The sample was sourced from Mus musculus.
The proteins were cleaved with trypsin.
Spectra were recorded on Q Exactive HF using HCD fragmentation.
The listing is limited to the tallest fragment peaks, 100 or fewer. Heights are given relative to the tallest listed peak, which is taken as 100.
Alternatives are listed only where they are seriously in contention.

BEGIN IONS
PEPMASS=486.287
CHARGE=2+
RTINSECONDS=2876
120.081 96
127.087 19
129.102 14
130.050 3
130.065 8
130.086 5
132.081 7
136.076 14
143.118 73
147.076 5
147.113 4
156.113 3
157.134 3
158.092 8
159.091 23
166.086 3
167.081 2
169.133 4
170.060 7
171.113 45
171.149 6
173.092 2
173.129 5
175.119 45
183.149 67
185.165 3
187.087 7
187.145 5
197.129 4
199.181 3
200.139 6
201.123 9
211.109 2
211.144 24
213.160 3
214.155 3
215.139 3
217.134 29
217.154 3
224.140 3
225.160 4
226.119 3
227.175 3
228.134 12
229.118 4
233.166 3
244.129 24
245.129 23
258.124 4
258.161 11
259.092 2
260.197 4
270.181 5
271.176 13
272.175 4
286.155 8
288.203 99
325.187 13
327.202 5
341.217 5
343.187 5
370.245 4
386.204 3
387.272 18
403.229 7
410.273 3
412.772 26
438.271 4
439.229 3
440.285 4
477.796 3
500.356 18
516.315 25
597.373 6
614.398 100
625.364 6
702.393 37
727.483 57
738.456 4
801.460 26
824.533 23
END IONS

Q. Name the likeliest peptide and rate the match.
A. AVVWLDLR
Certainty: 99%

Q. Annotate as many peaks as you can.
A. 143.118 (a2), 158.092 (y1-NH3), 159.091 (imm(W)), 171.113 (b2), 175.119 (y1), 270.181 (b3), 271.176 (y2-NH3), 288.203 (y2), 343.187 (y5-NH3 2+), 386.204 (y3-NH3), 403.229 (y3), 516.315 (y4), 702.393 (y5), 801.460 (y6)